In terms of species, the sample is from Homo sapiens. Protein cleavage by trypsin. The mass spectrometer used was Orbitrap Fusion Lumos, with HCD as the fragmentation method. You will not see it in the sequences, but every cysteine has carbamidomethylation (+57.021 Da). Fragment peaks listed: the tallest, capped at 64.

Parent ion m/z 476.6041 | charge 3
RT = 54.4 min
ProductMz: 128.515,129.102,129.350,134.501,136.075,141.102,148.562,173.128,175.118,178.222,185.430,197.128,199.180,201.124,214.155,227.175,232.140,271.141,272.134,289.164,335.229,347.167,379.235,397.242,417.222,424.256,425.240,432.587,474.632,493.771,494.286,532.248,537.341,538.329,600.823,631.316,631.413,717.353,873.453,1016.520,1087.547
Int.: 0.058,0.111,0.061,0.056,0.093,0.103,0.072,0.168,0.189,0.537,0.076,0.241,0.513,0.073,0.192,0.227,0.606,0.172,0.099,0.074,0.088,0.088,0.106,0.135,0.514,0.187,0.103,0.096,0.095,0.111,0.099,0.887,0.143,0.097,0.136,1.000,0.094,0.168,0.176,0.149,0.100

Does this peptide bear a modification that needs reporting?
Yes. Reportable: a diglycine remnant of ubiquitin on K6.

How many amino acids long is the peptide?
Its length is 11 residues.

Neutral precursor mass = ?
It comes to 1426.790 Da, via (m/z − 1.00728) × 3.

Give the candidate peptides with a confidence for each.
QLSILK[+114.0429]VDQNR
Estimated probability: 99%

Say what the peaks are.
173.13 (internal LS-CO), 175.12 (y1), 199.18 (internal IL-CO), 201.12 (internal LS), 214.16 (a2), 227.18 (internal IL), 272.13 (y2-NH3), 289.16 (y2), 417.22 (y3), 424.26 (b4-H2O), 425.24 (b4-NH3), 493.77 (y7 2+), 532.25 (y4), 537.34 (b5-H2O), 538.33 (b5-NH3), 631.32 (y5), 873.45 (y6)

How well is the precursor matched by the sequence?
We calculate m/z 476.6037, so the error is +0.9 ppm.

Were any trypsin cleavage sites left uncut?
Missed cleavages: none.

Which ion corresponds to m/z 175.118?
That's y1 at m/z 175.118, in other words the last residue (R), charge 1+.